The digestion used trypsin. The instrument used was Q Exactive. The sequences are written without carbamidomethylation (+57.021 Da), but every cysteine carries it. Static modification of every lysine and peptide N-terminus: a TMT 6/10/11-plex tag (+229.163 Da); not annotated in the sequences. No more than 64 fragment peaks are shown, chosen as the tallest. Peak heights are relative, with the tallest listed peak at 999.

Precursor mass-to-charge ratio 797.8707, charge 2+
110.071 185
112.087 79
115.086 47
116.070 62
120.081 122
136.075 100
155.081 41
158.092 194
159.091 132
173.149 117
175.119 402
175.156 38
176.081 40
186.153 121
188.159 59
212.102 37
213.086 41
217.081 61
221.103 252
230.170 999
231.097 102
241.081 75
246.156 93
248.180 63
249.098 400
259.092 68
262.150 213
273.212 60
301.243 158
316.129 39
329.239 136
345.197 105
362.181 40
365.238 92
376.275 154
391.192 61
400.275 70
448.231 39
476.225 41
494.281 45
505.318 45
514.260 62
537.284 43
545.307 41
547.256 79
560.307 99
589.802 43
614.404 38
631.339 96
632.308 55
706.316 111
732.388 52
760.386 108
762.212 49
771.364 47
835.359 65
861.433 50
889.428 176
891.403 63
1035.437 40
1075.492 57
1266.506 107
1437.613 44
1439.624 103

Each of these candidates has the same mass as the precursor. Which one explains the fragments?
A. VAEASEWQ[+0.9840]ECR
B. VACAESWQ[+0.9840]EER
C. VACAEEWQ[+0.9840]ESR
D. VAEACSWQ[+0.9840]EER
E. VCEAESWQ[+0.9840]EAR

Final answer: C, VACAEEWQ[+0.9840]ESR.

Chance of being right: 98%
Fragment annotation: 112.087 = immonium R-NH3, 158.092 = y1-NH3, 159.091 = immonium W, 175.119 = y1, 230.170 = intact tag, 262.150 = y2, 301.243 = a1, 329.239 = b1, 391.192 = y3, 400.275 = b2, 560.307 = b3, 631.339 = b4, 706.316 = y5, 732.388 = a5, 760.386 = b5, 835.359 = y6, 861.433 = a6, 889.428 = b6, 1035.437 = y8, 1266.506 = y10